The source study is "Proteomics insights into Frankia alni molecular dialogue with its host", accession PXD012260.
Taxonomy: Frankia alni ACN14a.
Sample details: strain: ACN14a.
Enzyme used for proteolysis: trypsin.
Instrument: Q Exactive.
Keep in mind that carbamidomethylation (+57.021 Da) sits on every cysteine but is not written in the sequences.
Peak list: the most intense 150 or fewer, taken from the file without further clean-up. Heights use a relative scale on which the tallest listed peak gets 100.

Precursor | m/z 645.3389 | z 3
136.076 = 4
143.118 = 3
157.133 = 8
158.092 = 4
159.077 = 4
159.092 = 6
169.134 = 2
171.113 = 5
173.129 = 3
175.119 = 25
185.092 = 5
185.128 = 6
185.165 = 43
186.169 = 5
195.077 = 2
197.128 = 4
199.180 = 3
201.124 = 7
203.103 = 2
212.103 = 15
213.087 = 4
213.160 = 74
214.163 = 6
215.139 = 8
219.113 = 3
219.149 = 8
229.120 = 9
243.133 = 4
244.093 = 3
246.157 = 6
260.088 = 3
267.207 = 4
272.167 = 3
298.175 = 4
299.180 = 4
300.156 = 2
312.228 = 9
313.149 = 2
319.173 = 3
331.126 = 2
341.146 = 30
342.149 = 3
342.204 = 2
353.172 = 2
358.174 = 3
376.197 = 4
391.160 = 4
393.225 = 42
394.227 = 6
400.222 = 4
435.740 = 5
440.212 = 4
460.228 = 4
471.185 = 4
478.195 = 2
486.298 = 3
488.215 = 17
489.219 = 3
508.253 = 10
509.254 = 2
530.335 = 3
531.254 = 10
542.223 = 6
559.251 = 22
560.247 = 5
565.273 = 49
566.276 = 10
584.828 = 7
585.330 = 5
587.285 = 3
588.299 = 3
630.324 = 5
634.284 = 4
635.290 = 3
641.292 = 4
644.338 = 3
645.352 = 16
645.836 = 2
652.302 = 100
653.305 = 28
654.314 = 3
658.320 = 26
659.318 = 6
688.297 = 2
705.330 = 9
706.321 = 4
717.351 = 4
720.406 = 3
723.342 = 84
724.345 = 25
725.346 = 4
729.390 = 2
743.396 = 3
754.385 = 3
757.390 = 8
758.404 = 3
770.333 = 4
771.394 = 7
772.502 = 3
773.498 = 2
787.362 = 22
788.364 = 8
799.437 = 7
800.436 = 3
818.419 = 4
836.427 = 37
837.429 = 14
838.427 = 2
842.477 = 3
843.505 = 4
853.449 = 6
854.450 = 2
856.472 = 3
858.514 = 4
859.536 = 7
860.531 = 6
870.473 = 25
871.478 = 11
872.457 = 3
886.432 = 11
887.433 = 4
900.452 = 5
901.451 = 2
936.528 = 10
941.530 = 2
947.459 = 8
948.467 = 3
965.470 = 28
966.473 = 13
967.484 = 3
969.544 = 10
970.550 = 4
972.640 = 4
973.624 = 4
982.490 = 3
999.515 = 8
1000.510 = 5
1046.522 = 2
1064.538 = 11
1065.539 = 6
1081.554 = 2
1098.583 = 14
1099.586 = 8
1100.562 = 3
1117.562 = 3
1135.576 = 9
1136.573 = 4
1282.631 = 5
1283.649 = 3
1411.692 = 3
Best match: VLVPNEFAVELASGDFAR [99%]
Elemental formula: C88H136N22O27
Calculated mass: 1932.9945 Da
Mass error: +0.2 ppm
Bond coverage: 14 of 17
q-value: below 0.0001
From protein: FHA domain-containing protein (FRAAL6749, Q0RB16)
Protein positions: 51-68
Protein's organism: Frankia alni
Fragment annotation: int. AV-CO 143.118 | int. LA-CO 157.133 | y1-NH3+ 158.092 | int. AS 159.077 | int. VP-CO 169.134 | int. AV 171.113 | y1+ 175.119 | int. LA 185.128 | a2+ 185.165 | a2+ isotope 186.169 | int. VP 197.128 | int. VE-CO 201.124 | int. PN 212.103 | b2+ 213.160 | b2+ isotope 214.163 | int. EL-CO 215.139 | int. FA 219.113 | int. VE 229.120 | int. EL 243.133 | int. NE 244.093 | y2+ 246.157 | int. SGD 260.088 | int. AVE 300.156 | b3+ 312.228 | int. ASGD 331.126 | int. PNE 341.146 | int. PNE isotope 342.149 | int. VEL 342.204 | y7-H2O++ 353.172 | y3-NH3+ 376.197 | int. NEF 391.160 | y3+ 393.225 | y3+ isotope 394.227 | int. VPNE 440.212 | int. PNEF 488.215 | int. PNEF isotope 489.219 | y4+ 508.253 | y4+ isotope 509.254 | int. PNEFA 559.251 | y5+ 565.273 | y5+ isotope 566.276 | y6+ 652.302 | y6+ isotope 653.305 | int. PNEFAV 658.320 | int. PNEFAV isotope 659.318 | y7-H2O+ 705.330 | y7-NH3+ 706.321 | y7+ 723.342 | y7+ isotope 724.345 | y7+ 2nd isotope 725.346 | b7+ 799.437 | b7+ isotope 800.436 | y8-H2O+ 818.419 | y8+ 836.427 | y8+ isotope 837.429 | y8+ 2nd isotope 838.427 | a8+ 842.477 | b8-NH3+ 853.449 | b8-NH3+ isotope 854.450 | b8+ 870.473 | b8+ isotope 871.478 | y9-H2O+ 947.459 | y9-H2O+ isotope 948.467 | y9+ 965.470 | y9+ isotope 966.473 | y9+ 2nd isotope 967.484 | b9+ 969.544 | b9+ isotope 970.550 | y10-H2O+ 1046.522 | y10+ 1064.538 | y10+ isotope 1065.539 | b10-NH3+ 1081.554 | b10+ 1098.583 | b10+ isotope 1099.586 | y11-H2O+ 1117.562 | y11+ 1135.576 | y11+ isotope 1136.573 | y13+ 1411.692